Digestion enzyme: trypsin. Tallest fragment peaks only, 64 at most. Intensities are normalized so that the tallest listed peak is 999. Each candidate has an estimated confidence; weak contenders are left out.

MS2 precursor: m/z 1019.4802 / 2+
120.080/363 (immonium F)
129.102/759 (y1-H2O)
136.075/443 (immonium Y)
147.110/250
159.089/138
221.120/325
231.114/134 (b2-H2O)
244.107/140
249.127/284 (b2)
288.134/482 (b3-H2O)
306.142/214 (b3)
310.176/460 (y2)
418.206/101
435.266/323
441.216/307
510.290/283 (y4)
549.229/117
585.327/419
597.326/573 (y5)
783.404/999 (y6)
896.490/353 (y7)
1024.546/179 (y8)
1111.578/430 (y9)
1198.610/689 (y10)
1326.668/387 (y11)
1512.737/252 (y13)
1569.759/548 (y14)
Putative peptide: FTGYGGEQSSQIWSSIYK
Conf.: firm
Chemical formula: C93H132N22O30; Precursor error: -1.0 ppm; Intensity explained: 79%; Bonds covered: 13 of 17; Residues whose order the peaks leave open: F1-T2, G6-E7, S15-I16, Y17-K18